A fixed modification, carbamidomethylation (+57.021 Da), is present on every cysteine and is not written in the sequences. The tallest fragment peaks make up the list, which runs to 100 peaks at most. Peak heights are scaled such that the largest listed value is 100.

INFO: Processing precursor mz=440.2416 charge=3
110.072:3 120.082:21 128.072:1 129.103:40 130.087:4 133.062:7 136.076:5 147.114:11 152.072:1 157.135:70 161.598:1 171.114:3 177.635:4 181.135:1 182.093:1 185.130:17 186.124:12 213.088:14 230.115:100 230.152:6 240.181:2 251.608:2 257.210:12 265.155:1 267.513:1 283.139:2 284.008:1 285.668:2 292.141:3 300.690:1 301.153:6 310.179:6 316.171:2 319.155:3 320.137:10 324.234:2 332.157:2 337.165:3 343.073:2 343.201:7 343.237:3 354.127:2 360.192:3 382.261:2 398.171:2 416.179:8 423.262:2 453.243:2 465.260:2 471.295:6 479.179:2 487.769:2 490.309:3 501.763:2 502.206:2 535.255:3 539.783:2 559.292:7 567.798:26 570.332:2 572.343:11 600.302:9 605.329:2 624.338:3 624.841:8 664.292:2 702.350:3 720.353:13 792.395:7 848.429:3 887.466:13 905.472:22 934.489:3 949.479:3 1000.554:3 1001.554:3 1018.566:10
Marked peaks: 133.06 (y1 +N) | 230.12 (y2 +P) | 343.20 (y3 +I) | 471.30 (y4 +K) | 572.34 (y5 +T) | 949.48 (y8 +DDF) | 567.80 (y10++ +GK) | 624.34 (y11++ +L) | 185.13 (b2 +AL) | 600.30 (b6) | 848.43 (b8 +FT) | 213.09 (y2-NH3) | 292.14 (b6-NH3++) | 157.14 (a2) | 171.11 (internal LG) | 186.12 (internal GK) | 230.15 (internal TK) | 301.15 (internal GKD) | 343.24 (internal TKI) | 416.18 (internal GKDD) | 479.18 (internal DDFT) | 490.31 (internal FTKI) | 120.08 (imm F)
Match: ALGKDDFTKIPN
Confidence in the match: 0.99
PTMs: none
Molecular formula: C59H95N15O19
Calculated mass: 1317.6929 Da
Precursor mass error: +7.7 ppm
Protein: Dihydropyrimidinase (DPYS, Q14117)
Species: Homo sapiens
Precursor neutral mass: 1317.703 Da

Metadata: Sample source (organism): Homo sapiens. Fragmentation method: HCD.